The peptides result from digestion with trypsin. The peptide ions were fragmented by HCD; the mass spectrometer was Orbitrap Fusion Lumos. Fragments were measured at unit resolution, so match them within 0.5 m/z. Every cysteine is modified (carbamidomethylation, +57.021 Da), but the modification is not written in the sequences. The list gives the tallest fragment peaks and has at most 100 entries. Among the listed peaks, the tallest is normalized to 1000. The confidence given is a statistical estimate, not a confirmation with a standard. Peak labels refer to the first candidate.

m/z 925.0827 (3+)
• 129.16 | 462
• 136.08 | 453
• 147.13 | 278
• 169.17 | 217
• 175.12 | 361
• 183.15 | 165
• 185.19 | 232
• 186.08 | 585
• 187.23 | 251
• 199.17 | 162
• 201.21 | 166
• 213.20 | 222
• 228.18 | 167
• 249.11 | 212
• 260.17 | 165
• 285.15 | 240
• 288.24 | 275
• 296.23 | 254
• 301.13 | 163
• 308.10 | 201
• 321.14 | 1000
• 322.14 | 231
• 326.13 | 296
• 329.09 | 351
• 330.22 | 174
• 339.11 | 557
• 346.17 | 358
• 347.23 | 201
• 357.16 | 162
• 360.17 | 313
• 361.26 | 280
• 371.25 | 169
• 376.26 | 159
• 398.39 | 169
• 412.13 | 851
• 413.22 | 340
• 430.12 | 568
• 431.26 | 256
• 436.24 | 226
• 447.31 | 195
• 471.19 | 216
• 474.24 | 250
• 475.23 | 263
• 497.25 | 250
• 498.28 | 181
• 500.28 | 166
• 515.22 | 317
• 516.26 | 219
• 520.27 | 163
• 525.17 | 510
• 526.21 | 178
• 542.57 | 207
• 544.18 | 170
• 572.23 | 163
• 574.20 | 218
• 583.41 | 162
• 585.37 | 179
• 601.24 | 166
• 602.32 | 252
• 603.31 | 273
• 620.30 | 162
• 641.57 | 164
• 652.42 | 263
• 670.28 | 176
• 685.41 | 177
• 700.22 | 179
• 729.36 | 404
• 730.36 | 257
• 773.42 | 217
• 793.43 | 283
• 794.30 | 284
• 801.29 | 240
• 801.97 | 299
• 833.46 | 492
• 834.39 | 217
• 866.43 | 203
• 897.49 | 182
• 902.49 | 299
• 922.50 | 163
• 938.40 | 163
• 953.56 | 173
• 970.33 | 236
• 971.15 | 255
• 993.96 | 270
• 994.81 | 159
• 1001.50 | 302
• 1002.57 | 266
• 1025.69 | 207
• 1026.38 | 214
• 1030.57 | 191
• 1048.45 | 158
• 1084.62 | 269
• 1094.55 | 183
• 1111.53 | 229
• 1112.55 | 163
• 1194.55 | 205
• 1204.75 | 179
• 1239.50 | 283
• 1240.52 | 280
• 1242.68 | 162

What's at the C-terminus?
Arginine [R].

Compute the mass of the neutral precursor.
By the relation M = (m/z − 1.00728) × 3, M is 2772.226 Da.

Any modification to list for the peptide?
Yes, the peptide has cyclisation to pyroglutamate on the N-terminus, oxidation on M11 and oxidation on M21.

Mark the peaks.
175.12: y1 +R | 288.24: y2 +L | 793.43: y6 | 652.42: y12 2+ | 897.49: y16 2+ | 169.17: b2 +(-17.03)-QG | 329.09: b3 +C | 430.12: b4 +T | 1242.68: b11 | 922.50: b18 2+ | 412.13: b4-H2O | 525.17: b5-H2O | 301.13: a3 | 526.21: b5-H2O isotope

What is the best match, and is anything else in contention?
1. (-17.03)-QGCTIVQPLDM(+15.99)EVGAGTSHPM(+15.99)TCLR: 99%

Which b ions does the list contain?
b2, b3, b4, b11 and b18.